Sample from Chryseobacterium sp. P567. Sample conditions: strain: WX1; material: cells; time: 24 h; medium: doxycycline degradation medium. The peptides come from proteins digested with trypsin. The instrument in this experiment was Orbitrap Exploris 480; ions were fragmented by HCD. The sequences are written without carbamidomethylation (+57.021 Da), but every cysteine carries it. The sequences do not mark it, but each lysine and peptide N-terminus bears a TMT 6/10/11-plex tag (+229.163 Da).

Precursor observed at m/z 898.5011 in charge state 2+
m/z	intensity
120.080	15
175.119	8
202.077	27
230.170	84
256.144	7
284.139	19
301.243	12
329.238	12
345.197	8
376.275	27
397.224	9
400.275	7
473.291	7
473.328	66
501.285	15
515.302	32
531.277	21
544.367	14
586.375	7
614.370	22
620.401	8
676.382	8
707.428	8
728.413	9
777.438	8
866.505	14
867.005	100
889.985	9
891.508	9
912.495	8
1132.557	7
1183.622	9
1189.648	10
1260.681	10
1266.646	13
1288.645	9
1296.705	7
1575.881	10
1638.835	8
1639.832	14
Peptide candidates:
1. VADVNTM(+15.99)IYAPK	confident
Formula: C75[13C]8H136N16[15N]2O23S
Mass error: -4.4 ppm
Intensity explained: 48%
Bonds covered: 9 of 11
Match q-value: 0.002
Precursor neutral mass: 1794.988 Da
Stretches of unproven order: T6-I8
Peak annotations:
- 230.170: intact tag
- 301.243: a1
- 329.238: b1
- 376.275: y1
- 400.275: b2
- 473.328: y2
- 515.302: b3
- 544.367: y3
- 586.375: a4
- 614.370: b4
- 707.428: y4
- 728.413: b5
- 866.505: parent-CH4SO++
- 889.985: parent-NH3++
- 912.495: b7-CH4SO